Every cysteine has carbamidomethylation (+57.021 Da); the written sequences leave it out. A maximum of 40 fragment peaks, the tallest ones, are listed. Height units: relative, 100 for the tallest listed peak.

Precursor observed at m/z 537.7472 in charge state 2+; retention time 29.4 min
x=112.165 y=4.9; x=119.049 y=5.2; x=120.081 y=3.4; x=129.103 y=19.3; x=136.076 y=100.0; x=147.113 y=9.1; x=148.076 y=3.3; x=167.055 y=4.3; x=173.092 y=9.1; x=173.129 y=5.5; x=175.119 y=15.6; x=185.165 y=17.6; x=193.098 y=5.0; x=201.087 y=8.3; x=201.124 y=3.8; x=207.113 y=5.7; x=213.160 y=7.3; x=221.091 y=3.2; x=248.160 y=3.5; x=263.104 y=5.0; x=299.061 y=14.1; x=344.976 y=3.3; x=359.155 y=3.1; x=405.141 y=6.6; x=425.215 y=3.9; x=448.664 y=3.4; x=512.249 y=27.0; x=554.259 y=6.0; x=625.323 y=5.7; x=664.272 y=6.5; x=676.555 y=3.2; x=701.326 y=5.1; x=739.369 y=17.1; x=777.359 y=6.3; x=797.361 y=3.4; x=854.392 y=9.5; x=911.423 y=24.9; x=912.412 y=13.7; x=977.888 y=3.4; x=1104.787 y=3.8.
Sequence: YGDNLSSYR 0.99
Molecular formula: C46H67N13O17
Calculated mass: 1073.4778 Da
Intensity explained: 54%
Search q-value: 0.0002
Source protein: Methyl-accepting chemotaxis protein (TPE_0277, S5ZXT0)
Ion assignments: 136.076 (Y immonium) | 173.129 (int LS-CO) | 175.119 (y1) | 193.098 (a2) | 201.124 (int LS) | 221.091 (b2) | 425.215 (y3) | 512.249 (y4) | 625.323 (y5) | 739.369 (y6) | 854.392 (y7) | 911.423 (y8)

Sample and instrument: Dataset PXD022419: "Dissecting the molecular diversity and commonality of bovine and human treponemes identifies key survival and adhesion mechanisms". Protease used: trypsin. Recorded on Q Exactive.